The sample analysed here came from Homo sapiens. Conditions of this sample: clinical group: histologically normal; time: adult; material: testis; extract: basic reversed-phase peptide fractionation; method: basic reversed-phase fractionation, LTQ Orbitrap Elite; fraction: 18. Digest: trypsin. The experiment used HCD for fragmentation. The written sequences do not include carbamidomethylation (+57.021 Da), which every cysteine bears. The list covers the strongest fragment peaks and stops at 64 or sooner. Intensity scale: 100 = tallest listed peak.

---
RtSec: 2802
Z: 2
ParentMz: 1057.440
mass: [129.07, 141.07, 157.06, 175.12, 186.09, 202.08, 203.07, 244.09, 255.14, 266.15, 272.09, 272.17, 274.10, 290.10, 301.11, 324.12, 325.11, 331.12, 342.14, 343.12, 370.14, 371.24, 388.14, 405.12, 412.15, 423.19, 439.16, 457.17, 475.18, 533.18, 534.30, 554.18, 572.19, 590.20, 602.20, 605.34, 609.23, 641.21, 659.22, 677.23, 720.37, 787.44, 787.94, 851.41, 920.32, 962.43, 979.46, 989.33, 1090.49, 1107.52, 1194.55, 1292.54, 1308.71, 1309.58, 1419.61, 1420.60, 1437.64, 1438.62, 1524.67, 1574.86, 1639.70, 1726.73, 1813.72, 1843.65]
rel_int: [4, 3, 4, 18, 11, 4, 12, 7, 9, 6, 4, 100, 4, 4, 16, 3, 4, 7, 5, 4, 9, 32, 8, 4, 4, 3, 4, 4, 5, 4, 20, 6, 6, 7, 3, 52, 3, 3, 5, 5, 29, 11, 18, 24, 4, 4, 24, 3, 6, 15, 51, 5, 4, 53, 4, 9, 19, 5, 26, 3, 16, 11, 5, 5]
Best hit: GGADSSDSQDSQQMDAYVPR, 99%
Formula: C83H128N26O37S
Ions assigned: 175.12 = y1 +R, 272.17 = y2 +P, 371.24 = y3 +V, 534.30 = y4 +Y, 605.34 = y5 +A, 720.37 = y6 +D, 851.41 = y7 +M, 979.46 = y8 +Q, 1107.52 = y9 +Q, 1194.55 = y10 +S, 1309.58 = y11 +D, 1437.64 = y12 +Q, 1524.67 = y13 +S, 1639.70 = y14 +D, 1726.73 = y15 +S, 186.09 = b3 +GGA, 301.11 = b4 +D, 388.14 = b5 +S, 475.18 = b6 +S, 590.20 = b7 +D, 677.23 = b8 +S, 920.32 = b10 +QD, 255.14 = y2-NH3, 962.43 = y8-NH3, 1090.49 = y9-NH3, 1420.60 = y12-NH3, 370.14 = b5-H2O, 457.17 = b6-H2O, 572.19 = b7-H2O, 659.22 = b8-H2O, 989.33 = b11-H2O, 129.07 = internal GA, 203.07 = internal DS, 244.09 = internal QD, 272.09 = internal DSS-H2O, 274.10 = internal ADS, 290.10 = internal DSS, 331.12 = internal DSQ, 405.12 = internal DSSD